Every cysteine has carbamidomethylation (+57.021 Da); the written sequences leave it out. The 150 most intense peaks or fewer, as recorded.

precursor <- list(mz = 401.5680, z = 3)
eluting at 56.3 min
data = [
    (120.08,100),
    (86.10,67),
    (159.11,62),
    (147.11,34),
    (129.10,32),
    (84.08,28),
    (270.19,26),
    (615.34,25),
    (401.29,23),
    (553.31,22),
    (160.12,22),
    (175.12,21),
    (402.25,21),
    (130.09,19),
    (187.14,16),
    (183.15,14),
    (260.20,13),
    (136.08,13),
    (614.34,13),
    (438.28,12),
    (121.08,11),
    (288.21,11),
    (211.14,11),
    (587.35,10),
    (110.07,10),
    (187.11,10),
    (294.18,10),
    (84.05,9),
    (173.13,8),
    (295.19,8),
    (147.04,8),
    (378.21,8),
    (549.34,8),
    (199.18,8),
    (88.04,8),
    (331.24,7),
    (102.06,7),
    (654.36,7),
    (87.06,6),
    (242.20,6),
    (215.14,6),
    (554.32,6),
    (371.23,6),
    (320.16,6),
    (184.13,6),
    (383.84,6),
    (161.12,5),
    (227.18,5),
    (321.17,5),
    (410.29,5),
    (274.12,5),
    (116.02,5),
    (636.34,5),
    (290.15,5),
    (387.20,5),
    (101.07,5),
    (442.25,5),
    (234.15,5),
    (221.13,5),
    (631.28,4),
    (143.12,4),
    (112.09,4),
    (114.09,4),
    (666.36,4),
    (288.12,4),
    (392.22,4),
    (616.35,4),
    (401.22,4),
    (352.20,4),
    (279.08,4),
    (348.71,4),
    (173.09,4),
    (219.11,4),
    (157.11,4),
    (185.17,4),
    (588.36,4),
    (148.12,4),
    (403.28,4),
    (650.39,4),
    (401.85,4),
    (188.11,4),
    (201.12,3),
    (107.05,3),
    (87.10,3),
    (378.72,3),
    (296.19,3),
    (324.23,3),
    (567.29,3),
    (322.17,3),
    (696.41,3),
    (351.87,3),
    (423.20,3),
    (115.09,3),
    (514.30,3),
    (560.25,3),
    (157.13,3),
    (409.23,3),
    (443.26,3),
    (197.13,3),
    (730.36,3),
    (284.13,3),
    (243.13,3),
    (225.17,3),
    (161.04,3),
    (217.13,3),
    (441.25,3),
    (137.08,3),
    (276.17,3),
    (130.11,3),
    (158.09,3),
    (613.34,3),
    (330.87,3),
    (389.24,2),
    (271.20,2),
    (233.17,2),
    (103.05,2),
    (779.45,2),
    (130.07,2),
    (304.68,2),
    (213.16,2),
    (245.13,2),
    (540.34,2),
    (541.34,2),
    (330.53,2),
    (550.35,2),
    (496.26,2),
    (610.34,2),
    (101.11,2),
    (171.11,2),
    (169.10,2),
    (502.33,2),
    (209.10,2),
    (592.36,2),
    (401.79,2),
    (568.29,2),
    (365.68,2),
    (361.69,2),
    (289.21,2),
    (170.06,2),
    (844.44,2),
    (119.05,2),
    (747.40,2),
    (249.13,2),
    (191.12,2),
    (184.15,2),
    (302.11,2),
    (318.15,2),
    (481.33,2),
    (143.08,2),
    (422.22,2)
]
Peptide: RIPADTFAALK
Probability: 0.99
Runners-up: n/a
Molecular formula: C55H91N15O15; Bond coverage: 8 of 10; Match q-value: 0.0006; Protein match: Ras GTPase-activating-like protein IQGAP1 (IQGAP1, P46940); Residues: 231-241; Organism: Homo sapiens; Residues the ladder does not order: R1-I2, F7-A8
Peak annotations:
imm. K-NH3: 84.08
imm. L/I: 86.10
imm. L/I isotope: 87.10
imm. D: 88.04
imm. K: 101.11
imm. R-NH3: 112.09
imm. F: 120.08
imm. F isotope: 121.08
y1-H2O: 129.10
y1-NH3: 130.09
y1-H2O isotope: 130.11
y1: 147.11
y1 isotope: 148.12
b3-H2O 2+: 175.12
b3 2+: 184.13
a2: 242.20
y2: 260.20
b2: 270.19
b2 isotope: 271.20
internal-PAD: 284.13
internal-FAA: 290.15
internal-TFA: 320.16
y3: 331.24
b7-H2O 2+: 392.22
a4: 410.29
b4: 438.28
y5: 549.34
y5 isotope: 550.35
b5: 553.31
b5 isotope: 554.32
b6-H2O: 636.34
y6: 650.39
b6: 654.36
y7-H2O: 747.40

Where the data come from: Source species: Homo sapiens. Experimental condition: time: 3 h; method: label-free. Digested with trypsin. Fragmentation was done with HCD.